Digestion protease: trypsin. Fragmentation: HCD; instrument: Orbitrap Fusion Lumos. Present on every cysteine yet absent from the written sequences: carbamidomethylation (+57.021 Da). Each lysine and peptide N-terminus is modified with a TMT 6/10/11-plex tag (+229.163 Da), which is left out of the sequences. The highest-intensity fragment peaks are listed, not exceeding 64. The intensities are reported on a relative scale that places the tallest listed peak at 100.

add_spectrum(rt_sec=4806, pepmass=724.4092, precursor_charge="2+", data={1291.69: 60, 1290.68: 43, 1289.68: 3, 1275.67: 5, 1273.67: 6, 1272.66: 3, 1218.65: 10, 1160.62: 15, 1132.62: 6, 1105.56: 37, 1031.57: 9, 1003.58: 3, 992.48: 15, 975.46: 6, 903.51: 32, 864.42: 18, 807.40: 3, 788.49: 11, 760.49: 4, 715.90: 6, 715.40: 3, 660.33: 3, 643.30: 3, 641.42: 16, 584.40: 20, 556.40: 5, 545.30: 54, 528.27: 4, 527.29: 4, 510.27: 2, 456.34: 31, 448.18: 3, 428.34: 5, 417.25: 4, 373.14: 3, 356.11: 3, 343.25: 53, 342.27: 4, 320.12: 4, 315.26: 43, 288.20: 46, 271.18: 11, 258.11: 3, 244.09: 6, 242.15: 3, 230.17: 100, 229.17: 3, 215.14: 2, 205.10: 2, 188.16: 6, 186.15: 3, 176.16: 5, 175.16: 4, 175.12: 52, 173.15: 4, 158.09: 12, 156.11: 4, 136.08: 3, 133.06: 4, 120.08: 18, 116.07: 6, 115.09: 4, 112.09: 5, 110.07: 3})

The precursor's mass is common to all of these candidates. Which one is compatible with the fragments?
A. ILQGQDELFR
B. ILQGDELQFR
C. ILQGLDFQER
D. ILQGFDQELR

Candidate D, ILQGFDQELR. The b and y ion matches total 10 for A, 10 for B, 10 for C and 17 for D.

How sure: 99%
What each peak is: 175.12 y(1), 288.20 y(2), 417.25 y(3), 545.30 y(4), 660.33 y(5), 807.40 y(6), 864.42 y(7), 992.48 y(8), 1105.56 y(9), 343.25 b(1), 456.34 b(2), 584.40 b(3), 641.42 b(4), 788.49 b(5), 903.51 b(6), 1031.57 b(7), 1160.62 b(8), 158.09 y(1)-17, 271.18 y(2)-17, 527.29 y(4)-18, 528.27 y(4)-17, 643.30 y(5)-17, 975.46 y(8)-17, 315.26 a(1), 428.34 a(2), 556.40 a(3), 760.49 a(5), 1003.58 a(7), 1132.62 a(8), 715.40 precursor-18^2+, 715.90 precursor-17^2+, 205.10 GF internal, 242.15 LQ internal, 244.09 DQ internal, 258.11 QE internal, 320.12 GFD internal, 373.14 DQE internal, 448.18 QGFD internal, 112.09 immonium R-17, 120.08 immonium F, 230.17 intact tag